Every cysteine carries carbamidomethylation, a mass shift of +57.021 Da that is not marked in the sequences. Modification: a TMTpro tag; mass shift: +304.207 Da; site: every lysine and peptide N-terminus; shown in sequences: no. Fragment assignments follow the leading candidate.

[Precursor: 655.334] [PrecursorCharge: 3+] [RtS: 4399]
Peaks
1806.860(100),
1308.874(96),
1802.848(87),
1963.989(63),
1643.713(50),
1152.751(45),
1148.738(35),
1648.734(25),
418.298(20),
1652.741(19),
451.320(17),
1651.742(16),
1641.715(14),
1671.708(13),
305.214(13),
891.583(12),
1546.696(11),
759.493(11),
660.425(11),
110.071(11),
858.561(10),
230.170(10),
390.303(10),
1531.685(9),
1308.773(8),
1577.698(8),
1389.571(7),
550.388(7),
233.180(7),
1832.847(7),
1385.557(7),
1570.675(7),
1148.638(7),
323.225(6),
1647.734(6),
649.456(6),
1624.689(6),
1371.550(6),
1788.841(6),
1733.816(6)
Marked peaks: -
Putative IDs: unassigned

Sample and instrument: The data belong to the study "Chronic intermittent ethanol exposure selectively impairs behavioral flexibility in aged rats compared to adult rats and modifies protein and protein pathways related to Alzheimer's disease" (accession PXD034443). Source organism: Rattus norvegicus. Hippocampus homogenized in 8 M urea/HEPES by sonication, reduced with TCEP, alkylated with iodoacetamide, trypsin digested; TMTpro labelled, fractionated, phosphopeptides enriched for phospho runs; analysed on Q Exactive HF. The sample: material: hippocampus; time: aged (70 weeks old at start); tmt mix: ethanol gavage and water gavage rats; fraction: 13. The proteins were cleaved with trypsin. The mass spectrometer was Q Exactive HF.